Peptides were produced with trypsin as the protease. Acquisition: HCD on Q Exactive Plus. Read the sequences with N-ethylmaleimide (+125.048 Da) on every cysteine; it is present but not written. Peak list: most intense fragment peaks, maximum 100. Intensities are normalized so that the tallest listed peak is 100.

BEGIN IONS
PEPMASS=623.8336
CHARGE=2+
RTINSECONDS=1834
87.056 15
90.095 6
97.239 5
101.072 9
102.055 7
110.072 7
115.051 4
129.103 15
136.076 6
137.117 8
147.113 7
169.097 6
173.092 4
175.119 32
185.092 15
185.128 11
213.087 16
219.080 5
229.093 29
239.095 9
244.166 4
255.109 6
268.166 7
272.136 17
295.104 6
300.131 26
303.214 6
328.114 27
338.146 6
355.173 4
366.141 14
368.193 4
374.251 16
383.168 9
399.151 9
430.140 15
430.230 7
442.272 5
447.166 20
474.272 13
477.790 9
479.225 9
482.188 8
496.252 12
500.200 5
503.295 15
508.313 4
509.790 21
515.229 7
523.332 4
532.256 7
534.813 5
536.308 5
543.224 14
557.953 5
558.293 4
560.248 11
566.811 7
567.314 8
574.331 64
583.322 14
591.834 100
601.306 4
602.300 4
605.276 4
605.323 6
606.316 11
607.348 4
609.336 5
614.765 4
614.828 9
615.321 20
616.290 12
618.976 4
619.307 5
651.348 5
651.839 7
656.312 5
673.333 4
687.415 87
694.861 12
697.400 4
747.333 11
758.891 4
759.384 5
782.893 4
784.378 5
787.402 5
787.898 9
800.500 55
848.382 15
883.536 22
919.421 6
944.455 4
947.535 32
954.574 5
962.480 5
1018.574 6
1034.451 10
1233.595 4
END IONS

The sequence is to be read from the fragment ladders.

Given a precursor m/z of 623.8336 and a charge of 2+, the neutral mass equals 1245.653 Da.

Beginning at water plus a proton (19.018), read the y ions from the C-terminus:
y1 175.119: +156.101 = R
y2 303.214: +128.095 = K
y3 374.251: +71.037 = A
y4 503.295: +129.044 = E
y5 574.331: +71.036 = A
y6 687.415: +113.084 = L/I
y7 800.500: +113.085 = L/I
y8 947.535: +147.035 = M(+15.99)
y9 1018.574: +71.039 = A
From the last y ion to the whole peptide (MH+): 228.09 = tentatively M + P, or N + N, order unknown

The b ions, taken from the N-terminus, build up from a proton (1.007):
b ion 115.051: +114.044 = perhaps N, or G + G
b ion 229.093: +114.042 = N
b ion 300.131: +71.038 = A
b ion 447.166: +147.035 = M(+15.99)
b ion 560.248: +113.082 = L/I
b ion 673.333: +113.085 = L/I
b ion 944.455: +271.122 = tentatively D + R, order unknown
From the last b ion to the whole peptide (MH+ - H2O): 284.19 = tentatively K + R, order unknown

Together the steps give [114.044]NAM[+15.9949]LLAEAKR, with each open stretch written as its mass. L = Leu or Ile.

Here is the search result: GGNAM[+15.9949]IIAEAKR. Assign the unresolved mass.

114.044: GG, 114.043 by calculation
The peptide's calculated mass is 1245.650 Da.

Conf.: secure
Matched peaks:
175.119	y1+
303.214	y2+
374.251	y3+
503.295	y4+
574.331	y5+
687.415	y6+
800.500	y7+
947.535	y8+
474.272	y8++
1018.574	y9+
509.790	y9++
566.811	y10++
115.051	b2+
229.093	b3+
300.131	b4+
447.166	b5+
560.248	b6+
673.333	b7+
944.455	b10+
883.536	y8-CH4SO+
442.272	y8-CH4SO++
954.574	y9-CH4SO+
477.790	y9-CH4SO++
534.813	y10-CH4SO++
558.293	y10-NH3++
383.168	b5-CH4SO+
430.140	b5-NH3+
496.252	b6-CH4SO+
543.224	b6-NH3+
609.336	b7-CH4SO+
656.312	b7-NH3+
87.056	a2+
272.136	a4+
532.256	a6+
591.834	precursor-CH4SO++
614.828	precursor-H2O++
615.321	precursor-NH3++
185.128	internal-IA
219.080	internal-AM[+15.9949]
102.055	Imm-E
567.314	y10++ isotope